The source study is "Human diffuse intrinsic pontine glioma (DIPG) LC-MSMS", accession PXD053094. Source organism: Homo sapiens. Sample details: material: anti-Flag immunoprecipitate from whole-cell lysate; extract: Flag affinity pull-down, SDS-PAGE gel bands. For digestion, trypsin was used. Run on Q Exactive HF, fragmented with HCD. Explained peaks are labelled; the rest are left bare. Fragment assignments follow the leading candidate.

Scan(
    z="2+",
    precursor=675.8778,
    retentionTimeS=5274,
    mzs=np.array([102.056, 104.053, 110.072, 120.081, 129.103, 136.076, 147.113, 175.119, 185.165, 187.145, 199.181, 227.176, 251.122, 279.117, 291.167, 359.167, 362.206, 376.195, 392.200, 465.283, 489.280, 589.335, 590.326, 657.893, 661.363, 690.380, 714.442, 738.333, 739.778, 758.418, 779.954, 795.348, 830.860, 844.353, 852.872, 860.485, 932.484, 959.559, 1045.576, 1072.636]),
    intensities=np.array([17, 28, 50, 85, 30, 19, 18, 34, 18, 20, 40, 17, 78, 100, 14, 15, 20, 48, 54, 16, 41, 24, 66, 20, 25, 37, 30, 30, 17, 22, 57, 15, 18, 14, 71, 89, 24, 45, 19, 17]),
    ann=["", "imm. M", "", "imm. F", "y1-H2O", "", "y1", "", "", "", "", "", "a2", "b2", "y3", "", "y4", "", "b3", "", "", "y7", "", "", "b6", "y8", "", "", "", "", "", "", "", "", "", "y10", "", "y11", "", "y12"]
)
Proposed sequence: MFLVGLTGGIASGK
Reliability: very high
Elemental formula: C61H103N15O17S
Matched intensity: 47%
Protein: Dephospho-CoA kinase domain-containing protein (DCAKD, Q8WVC6)
Species: Homo sapiens
Precursor neutral mass: 1349.741 Da
Stretches of unproven order: M1-F2, G5-L6, G8-I10, S12-G13